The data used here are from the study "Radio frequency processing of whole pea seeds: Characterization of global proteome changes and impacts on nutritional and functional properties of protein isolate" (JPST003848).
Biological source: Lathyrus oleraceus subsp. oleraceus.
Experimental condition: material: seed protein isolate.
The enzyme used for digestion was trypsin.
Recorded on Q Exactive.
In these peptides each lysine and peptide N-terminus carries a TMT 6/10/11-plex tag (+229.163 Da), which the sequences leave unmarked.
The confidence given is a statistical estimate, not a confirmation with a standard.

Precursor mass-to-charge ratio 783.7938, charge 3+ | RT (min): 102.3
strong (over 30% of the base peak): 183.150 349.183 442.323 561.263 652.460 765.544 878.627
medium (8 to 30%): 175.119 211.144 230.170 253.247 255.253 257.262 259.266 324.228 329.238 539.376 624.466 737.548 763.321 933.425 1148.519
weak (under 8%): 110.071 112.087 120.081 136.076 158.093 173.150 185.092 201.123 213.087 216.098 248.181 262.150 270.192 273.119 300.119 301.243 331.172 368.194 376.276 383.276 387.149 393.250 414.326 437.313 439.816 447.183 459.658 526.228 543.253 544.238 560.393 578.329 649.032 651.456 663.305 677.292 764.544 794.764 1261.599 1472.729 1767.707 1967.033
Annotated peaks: 112.087 imm(R-NH3) | 158.093 y1-NH3 | 175.119 y1 | 183.150 int LP-CO | 185.092 int DP-CO | 201.123 int LS | 211.144 int LP | 213.087 int DP | 216.098 int SQ | 230.170 intact tag | 262.150 y2 | 273.119 int SQG | 300.119 int SDP | 301.243 a1 | 324.228 int LPL | 329.238 b1 | 331.172 y3-H2O | 349.183 y3 | 387.149 int PDSS | 414.326 a2 | 437.313 int LPLI | 442.323 b2 | 447.183 y4-NH3 | 539.376 b3 | 543.253 y5-H2O | 544.238 y5-NH3 | 561.263 y5 | 624.466 a4 | 652.460 b4 | 737.548 a5 | 763.321 y7 | 765.544 b5 | 878.627 b6 | 933.425 y9 | 1148.519 y11 | 1261.599 y12
Best hit: VLPLIIPILSQGLSDPDSSR [99%]
Theoretical neutral mass: 2348.3518 Da; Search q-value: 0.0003; Protein: TOG domain-containing protein (KIW84_030259, A0A9D5AZ25); Taxon: Pisum sativum; Observed mass: 2348.360 Da; Residues whose order the peaks leave open: P7-I8, S10-Q11, G12-L13, S14-D15, P16-D17